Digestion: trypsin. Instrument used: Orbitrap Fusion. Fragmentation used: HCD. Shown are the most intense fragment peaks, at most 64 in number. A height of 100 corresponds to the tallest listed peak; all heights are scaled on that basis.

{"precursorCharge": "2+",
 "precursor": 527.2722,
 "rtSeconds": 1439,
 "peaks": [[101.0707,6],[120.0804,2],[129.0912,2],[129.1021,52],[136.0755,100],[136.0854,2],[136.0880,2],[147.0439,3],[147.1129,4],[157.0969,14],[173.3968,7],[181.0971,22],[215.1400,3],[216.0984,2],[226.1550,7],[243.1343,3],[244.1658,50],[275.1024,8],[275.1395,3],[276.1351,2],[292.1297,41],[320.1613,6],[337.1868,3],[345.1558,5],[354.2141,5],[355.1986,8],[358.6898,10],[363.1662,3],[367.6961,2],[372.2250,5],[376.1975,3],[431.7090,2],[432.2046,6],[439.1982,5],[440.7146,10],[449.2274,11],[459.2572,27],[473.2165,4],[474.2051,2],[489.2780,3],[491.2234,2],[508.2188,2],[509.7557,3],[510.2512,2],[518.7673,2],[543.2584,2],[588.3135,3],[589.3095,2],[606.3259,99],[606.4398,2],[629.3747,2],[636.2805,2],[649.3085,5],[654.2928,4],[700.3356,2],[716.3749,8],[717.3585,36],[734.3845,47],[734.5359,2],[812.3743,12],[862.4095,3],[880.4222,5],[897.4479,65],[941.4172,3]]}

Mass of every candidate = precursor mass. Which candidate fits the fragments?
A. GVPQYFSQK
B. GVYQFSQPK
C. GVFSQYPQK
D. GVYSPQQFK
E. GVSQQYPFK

Result: B, GVYQFSQPK. Matched b and y ion counts: 4 for A, 11 for B, 5 for C, 7 for D and 4 for E.

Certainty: firm
Ion assignments: immonium Y = 136.0755; y5 = 606.3259; y7 = 897.4479; a2 = 129.1021; y2 = 244.1658; y6 = 734.3845; YQ internal = 292.1297; y6-NH3 = 717.3585; y4 = 459.2572; b2 = 157.0969; y7²⁺ = 449.2274; y6-H2O²⁺ = 358.6898; y7-NH3²⁺ = 440.7146; y3-NH3 = 355.1986; y6-H2O = 716.3749; y2-H2O = 226.1550; b3 = 320.1613; immonium Q = 101.0707; y7-NH3 = 880.4222; y3-H2O = 354.2141; YQF internal = 439.1982; y3 = 372.2250; QFS-H2O internal = 345.1558; y1 = 147.1129; QFS internal = 363.1662; y5-H2O = 588.3135; QFSQ internal = 491.2234; SQ internal = 216.0984; QF internal = 276.1351; immonium F = 120.0804; y6²⁺ = 367.6961